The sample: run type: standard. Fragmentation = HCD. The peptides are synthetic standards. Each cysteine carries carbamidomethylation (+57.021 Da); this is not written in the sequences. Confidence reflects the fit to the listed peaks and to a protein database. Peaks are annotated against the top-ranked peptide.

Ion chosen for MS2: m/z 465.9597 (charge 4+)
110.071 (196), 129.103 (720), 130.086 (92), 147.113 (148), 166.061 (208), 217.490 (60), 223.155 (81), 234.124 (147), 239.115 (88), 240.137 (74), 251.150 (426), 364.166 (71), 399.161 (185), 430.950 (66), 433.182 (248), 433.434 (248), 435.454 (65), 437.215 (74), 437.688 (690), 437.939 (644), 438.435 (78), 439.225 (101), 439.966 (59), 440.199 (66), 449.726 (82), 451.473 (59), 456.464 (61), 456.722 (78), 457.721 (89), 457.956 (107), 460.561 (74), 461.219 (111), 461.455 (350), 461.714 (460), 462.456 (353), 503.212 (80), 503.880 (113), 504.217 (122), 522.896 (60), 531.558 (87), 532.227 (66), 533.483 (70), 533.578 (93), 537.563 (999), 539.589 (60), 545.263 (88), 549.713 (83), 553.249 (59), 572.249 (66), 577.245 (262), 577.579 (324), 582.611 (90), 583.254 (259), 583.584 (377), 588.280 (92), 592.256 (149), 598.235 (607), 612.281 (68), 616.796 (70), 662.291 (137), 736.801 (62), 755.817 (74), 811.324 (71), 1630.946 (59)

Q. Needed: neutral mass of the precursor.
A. First m/z − 1.00728, then × 4: 1859.810 Da.

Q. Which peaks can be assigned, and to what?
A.
147.113	y(1) +K
364.166	y(3) +CG
549.713	y(8)++
598.235	y(9)++ +P
399.161	y(9)+++
662.291	y(10)++ +K
503.880	y(12)+++ +GE
537.563	y(13)+++ +T
583.254	y(14)+++ +H
437.688	y(14)++++
251.150	b(2) +IH
572.249	b(14)+++
129.103	y(1)-H2O
130.086	y(1)-NH3
223.155	a(2)
461.455	precursor-H2O++++
110.071	Imm-H
437.939	y(14)++++ isotope
504.217	y(12)+++ isotope
583.584	y(14)+++ isotope

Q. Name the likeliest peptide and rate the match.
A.
#1 IHTGEKPCRCEECGK (0.99)